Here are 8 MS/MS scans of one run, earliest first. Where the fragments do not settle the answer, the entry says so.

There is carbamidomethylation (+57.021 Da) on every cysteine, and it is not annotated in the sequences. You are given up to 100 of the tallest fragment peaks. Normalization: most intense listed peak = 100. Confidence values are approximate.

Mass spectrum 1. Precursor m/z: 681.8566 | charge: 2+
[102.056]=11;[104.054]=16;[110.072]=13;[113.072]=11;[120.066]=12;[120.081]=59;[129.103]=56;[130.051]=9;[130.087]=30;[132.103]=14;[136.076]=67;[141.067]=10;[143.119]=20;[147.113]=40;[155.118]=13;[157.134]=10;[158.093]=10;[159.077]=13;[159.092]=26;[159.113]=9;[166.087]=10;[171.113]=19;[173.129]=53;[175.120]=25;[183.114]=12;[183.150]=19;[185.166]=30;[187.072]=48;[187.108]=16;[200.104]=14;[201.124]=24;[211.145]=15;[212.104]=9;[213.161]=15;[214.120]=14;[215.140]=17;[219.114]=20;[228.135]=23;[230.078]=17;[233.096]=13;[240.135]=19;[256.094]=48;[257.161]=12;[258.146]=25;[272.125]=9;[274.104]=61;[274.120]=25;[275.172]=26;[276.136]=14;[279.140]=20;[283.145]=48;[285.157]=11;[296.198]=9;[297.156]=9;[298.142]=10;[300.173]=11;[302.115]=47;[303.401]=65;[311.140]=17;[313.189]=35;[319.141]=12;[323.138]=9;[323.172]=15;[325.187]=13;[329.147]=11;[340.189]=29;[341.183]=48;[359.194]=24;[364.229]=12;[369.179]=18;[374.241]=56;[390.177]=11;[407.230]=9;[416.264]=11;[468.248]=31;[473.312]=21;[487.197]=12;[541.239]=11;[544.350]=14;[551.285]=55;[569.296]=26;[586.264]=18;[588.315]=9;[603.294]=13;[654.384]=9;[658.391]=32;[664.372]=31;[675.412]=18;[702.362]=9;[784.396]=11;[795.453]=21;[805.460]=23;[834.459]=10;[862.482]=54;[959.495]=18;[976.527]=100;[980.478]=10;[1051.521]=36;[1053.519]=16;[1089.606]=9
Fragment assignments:
| m/z | ion |
|---|---|
| 147.113 | y1 |
| 275.172 | y2 |
| 374.241 | y3 |
| 473.312 | y4 |
| 544.350 | y5 |
| 658.391 | y6 |
| 805.460 | y7 |
| 862.482 | y8 |
| 976.527 | y9 |
| 1089.606 | y10 |
| 187.072 | b2 |
| 274.104 | b3 |
| 129.103 | y1-H2O |
| 130.087 | y1-NH3 |
| 257.161 | y2-H2O |
| 258.146 | y2-NH3 |
| 959.495 | y9-NH3 |
| 256.094 | b3-H2O |
| 369.179 | b4-H2O |
| 159.077 | a2 |
| 285.157 | int(ING) |
| 319.141 | int(NGF) |
| 390.177 | int(GFNA) |
| 120.081 | imm. F |
Putative peptide: ADSINGFNAVVQK
Confidence in the match: near certain
Molecular formula: C59H95N17O20
Monoisotopic mass: 1361.6939 Da
Share of listed intensity explained: 35%
Taxon: Drosophila melanogaster
Residues the ladder does not order: A1-D2

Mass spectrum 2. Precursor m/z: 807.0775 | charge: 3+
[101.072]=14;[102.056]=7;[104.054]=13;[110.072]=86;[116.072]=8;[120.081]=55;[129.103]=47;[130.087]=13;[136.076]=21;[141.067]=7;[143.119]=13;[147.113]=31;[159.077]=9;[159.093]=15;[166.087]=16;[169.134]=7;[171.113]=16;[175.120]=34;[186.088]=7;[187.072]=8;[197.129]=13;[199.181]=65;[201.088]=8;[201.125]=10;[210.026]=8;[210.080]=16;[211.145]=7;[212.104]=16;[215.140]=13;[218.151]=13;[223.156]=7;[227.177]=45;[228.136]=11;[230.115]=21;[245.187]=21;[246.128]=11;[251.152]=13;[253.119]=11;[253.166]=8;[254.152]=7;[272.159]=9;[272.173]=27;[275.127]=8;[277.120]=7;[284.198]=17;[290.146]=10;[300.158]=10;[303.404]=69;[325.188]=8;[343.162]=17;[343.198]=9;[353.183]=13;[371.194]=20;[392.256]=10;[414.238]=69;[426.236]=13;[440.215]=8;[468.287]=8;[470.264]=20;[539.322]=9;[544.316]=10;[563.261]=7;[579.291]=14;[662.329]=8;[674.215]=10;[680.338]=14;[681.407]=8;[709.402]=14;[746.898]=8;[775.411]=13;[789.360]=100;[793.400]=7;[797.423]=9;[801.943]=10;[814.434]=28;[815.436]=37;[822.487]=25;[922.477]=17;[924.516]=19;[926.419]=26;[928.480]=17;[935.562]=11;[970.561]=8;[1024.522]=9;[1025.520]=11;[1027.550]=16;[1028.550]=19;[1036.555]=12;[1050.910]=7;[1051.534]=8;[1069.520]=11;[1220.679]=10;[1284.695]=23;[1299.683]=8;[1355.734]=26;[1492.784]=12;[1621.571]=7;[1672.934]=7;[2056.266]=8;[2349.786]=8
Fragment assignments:
| m/z | ion |
|---|---|
| 175.120 | y1 |
| 290.146 | y2 |
| 563.261 | y4 |
| 789.360 | y6 |
| 926.419 | y7 |
| 709.402 | b6 |
| 822.487 | b7 |
| 935.562 | b8 |
| 468.287 | b8^2 |
| 1284.695 | b11 |
| 1355.734 | b12 |
| 1492.784 | b13 |
| 746.898 | b13^2 |
| 815.436 | b14^2 |
| 928.480 | b16^2 |
| 253.166 | b2-NH3 |
| 681.407 | a6 |
| 325.188 | int(QPV) |
| 440.215 | int(QPVD) |
| 101.072 | imm. Q |
| 102.056 | imm. E |
| 110.072 | imm. H |
| 120.081 | imm. F |
Putative peptide: LRQPVDLIFSDAHHPELCDR at M+1
Confidence in the match: near certain
Molecular formula: C105H164N32O32S
Monoisotopic mass: 2417.1910 Da
Share of listed intensity explained: 32%
Residues the ladder does not order: L1-D6, F9-D11, P15-E16, L17-C18

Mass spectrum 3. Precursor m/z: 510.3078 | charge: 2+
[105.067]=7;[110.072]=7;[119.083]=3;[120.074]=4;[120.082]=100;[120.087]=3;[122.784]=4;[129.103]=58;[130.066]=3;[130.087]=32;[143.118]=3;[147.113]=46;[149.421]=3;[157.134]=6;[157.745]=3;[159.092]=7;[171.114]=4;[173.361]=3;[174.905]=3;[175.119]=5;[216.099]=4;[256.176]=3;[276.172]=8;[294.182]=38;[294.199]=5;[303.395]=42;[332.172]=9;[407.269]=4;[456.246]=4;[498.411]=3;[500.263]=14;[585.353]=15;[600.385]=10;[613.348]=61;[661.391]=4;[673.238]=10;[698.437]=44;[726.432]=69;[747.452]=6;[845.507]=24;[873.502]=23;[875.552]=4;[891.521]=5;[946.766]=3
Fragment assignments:
| m/z | ion |
|---|---|
| 147.113 | y1 |
| 294.182 | y2 |
| 407.269 | y3 |
| 332.172 | b2 |
| 500.263 | b4 |
| 613.348 | b5 |
| 726.432 | b6 |
| 873.502 | b7 |
| 129.103 | y1-H2O |
| 130.087 | y1-NH3 |
| 276.172 | y2-H2O |
| 585.353 | a5 |
| 698.437 | a6 |
| 845.507 | a7 |
| 120.082 | imm. F |
Putative peptide: (+27.99)-FRPALIFK
Confidence in the match: likely

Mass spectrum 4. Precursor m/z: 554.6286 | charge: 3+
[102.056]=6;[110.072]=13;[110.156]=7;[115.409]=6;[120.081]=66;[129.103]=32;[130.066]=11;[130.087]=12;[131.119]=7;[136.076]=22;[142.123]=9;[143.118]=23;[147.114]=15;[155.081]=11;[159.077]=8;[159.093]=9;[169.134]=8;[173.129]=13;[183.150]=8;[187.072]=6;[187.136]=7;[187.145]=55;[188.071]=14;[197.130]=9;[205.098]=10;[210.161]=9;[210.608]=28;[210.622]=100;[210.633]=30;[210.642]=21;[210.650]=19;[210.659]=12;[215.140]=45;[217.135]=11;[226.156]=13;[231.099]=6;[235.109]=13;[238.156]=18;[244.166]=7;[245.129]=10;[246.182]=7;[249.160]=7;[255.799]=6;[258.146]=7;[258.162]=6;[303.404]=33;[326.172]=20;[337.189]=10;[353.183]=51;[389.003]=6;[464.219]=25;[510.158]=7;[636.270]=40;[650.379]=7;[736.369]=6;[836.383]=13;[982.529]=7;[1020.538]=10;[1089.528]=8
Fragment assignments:
| m/z | ion |
|---|---|
| 147.114 | y1 |
| 464.219 | y4 |
| 636.270 | y6 |
| 836.383 | y8 |
| 1089.528 | y11 |
| 215.140 | b2 |
| 129.103 | y1-H2O |
| 130.087 | y1-NH3 |
| 258.146 | y2-H2O |
| 197.130 | b2-H2O |
| 187.145 | a2 |
| 102.056 | imm. E |
| 120.081 | imm. F |
Putative peptide: TLLPFPGVTVGDMGEK at M+1
Confidence in the match: very likely
Molecular formula: C75H121N17O23S
Monoisotopic mass: 1659.8542 Da
Share of listed intensity explained: 33%
Taxon: Drosophila melanogaster
Residues the ladder does not order: T1-L2, L3-F5, P6-V8, T9-V10, G11-D12, M13-E15

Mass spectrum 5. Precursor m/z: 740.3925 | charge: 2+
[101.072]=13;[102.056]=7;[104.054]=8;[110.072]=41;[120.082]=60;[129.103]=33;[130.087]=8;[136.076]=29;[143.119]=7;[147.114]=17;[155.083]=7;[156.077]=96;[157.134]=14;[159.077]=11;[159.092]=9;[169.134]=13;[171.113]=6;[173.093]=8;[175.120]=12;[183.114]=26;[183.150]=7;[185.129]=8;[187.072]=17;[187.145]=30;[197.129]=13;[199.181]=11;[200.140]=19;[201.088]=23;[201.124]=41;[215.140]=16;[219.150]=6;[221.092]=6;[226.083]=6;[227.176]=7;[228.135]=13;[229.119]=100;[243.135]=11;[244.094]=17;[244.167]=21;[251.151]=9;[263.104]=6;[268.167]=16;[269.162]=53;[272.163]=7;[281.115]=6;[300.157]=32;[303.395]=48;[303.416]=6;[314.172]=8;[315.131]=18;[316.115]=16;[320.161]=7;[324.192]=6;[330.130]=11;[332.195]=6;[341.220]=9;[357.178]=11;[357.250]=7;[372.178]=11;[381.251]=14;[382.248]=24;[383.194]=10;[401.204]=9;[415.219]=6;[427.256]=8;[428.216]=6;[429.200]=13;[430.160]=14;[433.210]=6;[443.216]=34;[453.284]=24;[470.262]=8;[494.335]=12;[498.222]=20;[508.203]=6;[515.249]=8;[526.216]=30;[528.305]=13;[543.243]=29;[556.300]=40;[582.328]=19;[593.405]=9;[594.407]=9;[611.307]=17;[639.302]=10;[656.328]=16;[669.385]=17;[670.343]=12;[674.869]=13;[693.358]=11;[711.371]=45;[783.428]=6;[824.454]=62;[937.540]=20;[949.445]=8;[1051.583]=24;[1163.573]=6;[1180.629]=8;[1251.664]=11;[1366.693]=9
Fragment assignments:
| m/z | ion |
|---|---|
| 156.077 | y1 |
| 269.162 | y2 |
| 382.248 | y3 |
| 453.284 | y4 |
| 582.328 | y5 |
| 711.371 | y6 |
| 824.454 | y7 |
| 937.540 | y8 |
| 1051.583 | y9 |
| 1180.629 | y10 |
| 1251.664 | y11 |
| 1366.693 | y12 |
| 229.119 | b2 |
| 300.157 | b3 |
| 429.200 | b4 |
| 543.243 | b5 |
| 656.328 | b6 |
| 251.151 | y2-H2O |
| 693.358 | y6-H2O |
| 526.216 | b5-NH3 |
| 639.302 | b6-NH3 |
| 201.124 | a2 |
| 272.163 | a3 |
| 401.204 | a4 |
| 515.249 | a5 |
| 157.134 | int(AI-CO) |
| 159.077 | int(DA-CO) |
| 173.093 | int(AE-CO) |
| 185.129 | int(AI) |
| 187.072 | int(DA) |
| 199.181 | int(LL-CO) |
| 200.140 | int(NL-CO) |
| 201.088 | int(AE) |
| 215.140 | int(LE-CO) |
| 226.083 | int(EN-H2O) |
| 227.176 | int(LL) |
| 228.135 | int(NL) |
| 243.135 | int(LE) |
| 244.094 | int(EN) |
| 314.172 | int(EAI) |
| 315.131 | int(AEN) |
| 316.115 | int(DAE) |
| 330.130 | int(EEA) |
| 341.220 | int(NLL) |
| 357.178 | int(ENL) |
| 372.178 | int(LEE) |
| 427.256 | int(EAII) |
| 428.216 | int(AENL) |
| 430.160 | int(DAEN) |
| 443.216 | int(LEEA) |
| 470.262 | int(ENLL) |
| 102.056 | imm. E |
| 110.072 | imm. H |
Putative peptide: IDAENLLEEAIIH
Confidence in the match: near certain
Molecular formula: C65H106N16O23
Monoisotopic mass: 1478.7617 Da
Share of listed intensity explained: 62%
Taxon: Drosophila melanogaster
Residues the ladder does not order: none

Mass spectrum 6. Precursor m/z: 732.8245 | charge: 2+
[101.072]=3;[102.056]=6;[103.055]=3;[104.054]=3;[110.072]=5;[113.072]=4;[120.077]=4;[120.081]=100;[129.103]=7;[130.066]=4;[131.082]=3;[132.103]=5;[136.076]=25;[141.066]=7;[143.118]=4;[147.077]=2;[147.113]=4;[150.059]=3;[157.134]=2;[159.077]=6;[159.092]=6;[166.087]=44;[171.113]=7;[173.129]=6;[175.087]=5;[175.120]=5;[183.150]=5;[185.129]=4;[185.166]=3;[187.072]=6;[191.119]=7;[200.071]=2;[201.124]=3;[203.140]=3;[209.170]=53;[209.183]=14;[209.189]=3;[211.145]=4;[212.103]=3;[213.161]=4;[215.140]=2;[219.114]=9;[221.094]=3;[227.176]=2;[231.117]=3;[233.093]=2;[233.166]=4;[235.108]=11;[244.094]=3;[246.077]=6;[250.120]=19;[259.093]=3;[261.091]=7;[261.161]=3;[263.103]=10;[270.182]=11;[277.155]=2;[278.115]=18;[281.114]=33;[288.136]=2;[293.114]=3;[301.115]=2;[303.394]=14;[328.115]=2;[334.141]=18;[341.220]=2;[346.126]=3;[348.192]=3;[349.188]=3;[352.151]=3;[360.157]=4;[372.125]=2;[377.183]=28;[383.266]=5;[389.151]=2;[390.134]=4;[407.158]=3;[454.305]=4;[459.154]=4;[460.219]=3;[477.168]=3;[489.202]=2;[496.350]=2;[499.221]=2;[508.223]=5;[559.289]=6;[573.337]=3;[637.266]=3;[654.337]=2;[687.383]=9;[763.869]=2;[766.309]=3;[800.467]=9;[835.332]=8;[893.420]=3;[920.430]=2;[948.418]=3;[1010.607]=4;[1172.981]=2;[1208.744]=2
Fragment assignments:
| m/z | ion |
|---|---|
| 166.087 | y1 |
| 281.114 | y2 |
| 352.151 | y3 |
| 499.221 | y4 |
| 278.115 | b2 |
| 377.183 | b3 |
| 508.223 | b4 |
| 637.266 | b5 |
| 766.309 | b6 |
| 263.103 | y2-H2O |
| 334.141 | y3-H2O |
| 360.157 | b3-NH3 |
| 835.332 | b7-H2O |
| 948.418 | b8-H2O |
| 250.120 | a2 |
| 349.188 | a3 |
| 159.077 | int(AD-CO) |
| 173.129 | int(SI-CO) |
| 187.072 | int(AD) |
| 191.119 | int(FA-CO) |
| 201.124 | int(SI) |
| 219.114 | int(FA) |
| 231.117 | int(VM) |
| 233.166 | int(IF-CO) |
| 259.093 | int(EE) |
| 261.091 | int(ME) |
| 261.161 | int(IF) |
| 328.115 | int(EES-H2O) |
| 346.126 | int(EES) |
| 348.192 | int(SIF) |
| 372.125 | int(MEE-H2O) |
| 390.134 | int(MEE) |
| 477.168 | int(MEES) |
| 489.202 | int(VMEE) |
| 102.056 | imm. E |
| 104.054 | imm. M |
| 120.081 | imm. F |
| 136.076 | imm. Y |
Putative peptide: NYVMEESIFADF
Confidence in the match: near certain
Molecular formula: C67H93N13O22S
Monoisotopic mass: 1463.6279 Da
Share of listed intensity explained: 57%
Residues the ladder does not order: N1-Y2, S7-I8

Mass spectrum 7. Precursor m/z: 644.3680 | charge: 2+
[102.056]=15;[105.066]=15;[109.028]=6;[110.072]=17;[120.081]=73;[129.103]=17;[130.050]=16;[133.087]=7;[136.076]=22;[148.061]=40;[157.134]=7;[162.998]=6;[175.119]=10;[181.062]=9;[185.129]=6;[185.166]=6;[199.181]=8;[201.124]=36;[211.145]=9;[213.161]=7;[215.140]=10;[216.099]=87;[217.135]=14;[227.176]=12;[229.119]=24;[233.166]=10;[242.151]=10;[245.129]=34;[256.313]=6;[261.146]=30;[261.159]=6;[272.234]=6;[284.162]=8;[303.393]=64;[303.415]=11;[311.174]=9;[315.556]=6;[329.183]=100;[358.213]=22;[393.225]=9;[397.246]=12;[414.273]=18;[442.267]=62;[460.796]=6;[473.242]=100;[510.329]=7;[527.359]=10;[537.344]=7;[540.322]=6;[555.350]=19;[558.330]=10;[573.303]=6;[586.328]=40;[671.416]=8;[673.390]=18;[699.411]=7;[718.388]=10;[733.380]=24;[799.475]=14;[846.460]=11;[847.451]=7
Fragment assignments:
| m/z | ion |
|---|---|
| 148.061 | y1 |
| 261.146 | y2 |
| 733.380 | y6 |
| 846.460 | y7 |
| 216.099 | b2 |
| 329.183 | b3 |
| 442.267 | b4 |
| 555.350 | b5 |
| 799.475 | b7 |
| 130.050 | y1-H2O |
| 311.174 | b3-H2O |
| 537.344 | b5-H2O |
| 414.273 | a4 |
| 527.359 | a5 |
| 199.181 | int(LI-CO) |
| 201.124 | int(LD-CO) |
| 211.145 | int(LP) |
| 217.135 | int(PF-CO) |
| 227.176 | int(LI) |
| 229.119 | int(LD) |
| 233.166 | int(FL-CO) |
| 242.151 | int(QL) |
| 245.129 | int(PF) |
| 261.159 | int(FL) |
| 358.213 | int(LPF) |
| 473.242 | int(PFLD) |
| 586.328 | int(PFLDI) |
| 102.056 | imm. E |
| 120.081 | imm. F |
Putative peptide: SQLILPFLDIE
Confidence in the match: near certain
Molecular formula: C61H98N12O18
Monoisotopic mass: 1286.7122 Da
Share of listed intensity explained: 71%
Residues the ladder does not order: S1-Q2, P6-F7, L8-D9

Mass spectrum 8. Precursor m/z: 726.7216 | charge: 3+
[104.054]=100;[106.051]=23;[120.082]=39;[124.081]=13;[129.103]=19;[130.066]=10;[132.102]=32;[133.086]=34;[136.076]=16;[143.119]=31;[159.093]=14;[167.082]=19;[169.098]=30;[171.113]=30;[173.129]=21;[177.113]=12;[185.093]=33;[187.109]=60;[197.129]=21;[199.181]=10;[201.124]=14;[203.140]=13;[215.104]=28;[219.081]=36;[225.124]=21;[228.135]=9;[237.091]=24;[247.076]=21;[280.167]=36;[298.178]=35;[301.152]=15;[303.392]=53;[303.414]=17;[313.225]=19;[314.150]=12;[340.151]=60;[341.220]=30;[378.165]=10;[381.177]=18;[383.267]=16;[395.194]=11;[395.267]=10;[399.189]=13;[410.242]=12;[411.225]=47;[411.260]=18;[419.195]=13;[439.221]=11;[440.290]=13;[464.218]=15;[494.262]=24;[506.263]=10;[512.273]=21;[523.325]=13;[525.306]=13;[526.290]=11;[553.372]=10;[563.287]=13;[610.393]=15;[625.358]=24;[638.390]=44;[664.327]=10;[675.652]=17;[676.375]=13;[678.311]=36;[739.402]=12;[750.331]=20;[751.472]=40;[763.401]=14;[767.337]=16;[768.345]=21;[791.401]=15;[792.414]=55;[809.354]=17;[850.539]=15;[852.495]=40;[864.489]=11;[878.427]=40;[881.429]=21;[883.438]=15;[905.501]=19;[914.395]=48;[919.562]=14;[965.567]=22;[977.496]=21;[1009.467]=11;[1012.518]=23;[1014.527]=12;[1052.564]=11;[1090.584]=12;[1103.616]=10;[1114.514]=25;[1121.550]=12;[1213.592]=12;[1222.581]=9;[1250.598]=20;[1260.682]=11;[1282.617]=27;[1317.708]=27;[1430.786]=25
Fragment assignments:
| m/z | ion |
|---|---|
| 106.051 | y1 |
| 237.091 | y2 |
| 914.395 | y8 |
| 1114.514 | y10 |
| 1213.592 | y11 |
| 215.104 | b2 |
| 399.189 | b4 |
| 512.273 | b5 |
| 625.358 | b6 |
| 739.402 | b8 |
| 852.495 | b9 |
| 965.567 | b10 |
| 864.489 | b17^2 |
| 219.081 | y2-H2O |
| 1009.467 | y9-H2O |
| 381.177 | b4-H2O |
| 494.262 | b5-H2O |
| 905.501 | b18-NH3^2 |
| 187.109 | a2 |
| 228.135 | int(IGG) |
| 280.167 | int(PSI-H2O) |
| 298.178 | int(PSI) |
| 301.152 | int(GDK) |
| 341.220 | int(IIGG) |
| 378.165 | int(YVD) |
| 383.267 | int(GLIV) |
| 411.260 | int(PSII) |
| 464.218 | int(GDKY) |
| 506.263 | int(DKYV) |
| 525.306 | int(PSIIGG) |
| 104.054 | imm. M |
| 136.076 | imm. Y |
Putative peptide: VDPSIIGGLIVSIGDKYVDMS
Confidence in the match: near certain
Molecular formula: C97H160N22O32S
Monoisotopic mass: 2177.1290 Da
Share of listed intensity explained: 36%
Residues the ladder does not order: V1-D2, P3-S4, S12-I13, G14-Y17, V18-D19

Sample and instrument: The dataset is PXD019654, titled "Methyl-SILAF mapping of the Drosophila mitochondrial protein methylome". Organism: Drosophila melanogaster. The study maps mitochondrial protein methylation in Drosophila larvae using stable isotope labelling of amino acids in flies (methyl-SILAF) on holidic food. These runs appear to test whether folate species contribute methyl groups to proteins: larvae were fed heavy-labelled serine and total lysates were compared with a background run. Proteolysis: trypsin. Spectra were acquired by HCD fragmentation.